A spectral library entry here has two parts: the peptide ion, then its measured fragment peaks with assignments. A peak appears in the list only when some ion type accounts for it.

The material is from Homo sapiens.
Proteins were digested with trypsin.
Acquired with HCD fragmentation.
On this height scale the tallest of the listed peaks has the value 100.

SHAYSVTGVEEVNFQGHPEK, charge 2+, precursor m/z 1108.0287
```
110.072: I = 21 imm. H
167.094: I = 6 GH-CO internal
195.089: I = 10 GH internal
197.105: I = 7 a2+
207.089: I = 10 b2-H2O+
209.104: I = 7 HA internal
225.100: I = 100 b2+
227.104: I = 8 PE internal
278.127: I = 30 b3-H2O+
296.137: I = 97 b3+
373.210: I = 41 y3+
431.207: I = 13 a4+
459.202: I = 23 b4+
528.223: I = 20 b5-H2O+
546.233: I = 12 b5+
567.295: I = 13 y5+
627.293: I = 28 b6-H2O+
645.304: I = 14 b6+
728.339: I = 13 b7-H2O+
746.353: I = 9 b7+
803.376: I = 8 b8+
842.422: I = 7 y7+
884.433: I = 6 b9-H2O+
902.446: I = 14 b9+
956.462: I = 16 y8+
1055.525: I = 9 y9+
1099.521: I = 6 precursor-NH3++
1184.579: I = 10 y10+
1313.626: I = 18 y11+
1469.712: I = 15 y13+
1570.760: I = 24 y14+
1756.867: I = 10 y16+
```
ID confidence: 99%

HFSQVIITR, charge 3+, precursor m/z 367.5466
```
110.072: I = 13 imm. H
120.082: I = 12 imm. F
158.094: I = 4 y1-NH3+
175.120: I = 26 y1+
187.145: I = 3 IT-CO internal
199.182: I = 4 II-CO internal
215.141: I = 2 IT internal
227.177: I = 2 II internal
250.618: I = 2 b4++
257.141: I = 10 a2+
259.142: I = 14 y2-NH3+
276.169: I = 23 y2+
285.137: I = 34 b2+
354.158: I = 6 b3-H2O+
371.241: I = 3 y3-H2O+
372.170: I = 6 b3+
372.228: I = 3 y3-NH3+
389.253: I = 100 y3+
472.234: I = 5 a4+
482.219: I = 17 b4-H2O+
500.229: I = 49 b4+
502.338: I = 61 y4+
571.303: I = 13 a5+
581.290: I = 3 b5-H2O+
582.273: I = 6 b5-NH3+
599.298: I = 33 b5+
601.406: I = 6 y5+
```
ID confidence: 99%

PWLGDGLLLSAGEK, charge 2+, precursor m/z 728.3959
```
129.102: I = 8 y1-H2O+
130.086: I = 4 y1-NH3+
147.113: I = 7 y1+
159.092: I = 17 imm. W
173.128: I = 3 LS-CO internal
201.123: I = 4 LS internal
256.144: I = 69 a2+
258.145: I = 3 y2-H2O+
272.176: I = 12 WL-CO internal
284.139: I = 100 b2+
300.171: I = 4 WL internal
333.177: I = 7 y3+
397.223: I = 13 b3+
404.214: I = 9 y4+
491.246: I = 24 y5+
569.272: I = 7 b5+
604.331: I = 15 y6+
717.414: I = 13 y7+
852.462: I = 3 b8+
887.521: I = 22 y9+
1002.547: I = 10 y10+
1059.568: I = 66 y11+
1172.652: I = 64 y12+
1358.730: I = 14 y13+
```
ID confidence: 99%

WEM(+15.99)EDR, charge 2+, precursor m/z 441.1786
```
159.092: I = 100 imm. W
175.119: I = 32 y1+
273.118: I = 3 y2-NH3+
288.134: I = 16 a2+
290.146: I = 31 y2+
316.129: I = 17 b2+
419.190: I = 25 y3+
432.664: I = 66 precursor-NH3++
502.227: I = 63 y4-CH4SO+
548.214: I = 3 y4-H2O+
566.224: I = 75 y4+
631.269: I = 74 y5-CH4SO+
677.258: I = 27 y5-H2O+
695.268: I = 91 y5+
```
ID confidence: 99%